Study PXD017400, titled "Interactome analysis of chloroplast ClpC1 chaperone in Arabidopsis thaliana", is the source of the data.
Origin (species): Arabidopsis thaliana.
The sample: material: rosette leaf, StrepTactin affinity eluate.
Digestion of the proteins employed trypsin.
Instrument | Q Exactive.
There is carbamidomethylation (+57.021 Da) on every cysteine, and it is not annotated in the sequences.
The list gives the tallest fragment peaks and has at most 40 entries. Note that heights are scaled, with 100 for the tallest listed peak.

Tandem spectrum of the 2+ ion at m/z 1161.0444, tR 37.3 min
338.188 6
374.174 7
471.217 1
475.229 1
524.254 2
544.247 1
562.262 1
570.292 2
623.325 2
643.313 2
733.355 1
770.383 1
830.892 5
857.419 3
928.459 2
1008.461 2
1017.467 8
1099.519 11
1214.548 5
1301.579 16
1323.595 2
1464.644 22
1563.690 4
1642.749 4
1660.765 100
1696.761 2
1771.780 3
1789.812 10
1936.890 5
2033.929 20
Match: TSVPFEPVYSDGNASFVADYR
Match confidence: 0.99
Modifications: none
Precursor error: +4.1 ppm
Cleavages seen: 14 of 20
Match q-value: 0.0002
Neutral mass: 2320.074 Da
Stretches of unproven order: T1-V3, V8-Y9, G12-N13, A18-D19, Y20-R21
Labelled peaks:
338.188 y2+
374.174 internal-PFE
524.254 y4+
570.292 internal-PFEPV
623.325 y5+
643.313 b6-H2O+
733.355 internal-PFEPVY
770.383 y6+
830.892 y15++
857.419 y7+
928.459 y8+
1008.461 y18-H2O++
1017.467 y18++
1099.519 y10+
1214.548 y11+
1301.579 y12+
1464.644 b14+
1563.690 y14+
1642.749 y15-H2O+
1660.765 y15+
1771.780 y16-H2O+
1789.812 y16+
1936.890 y17+
2033.929 y18+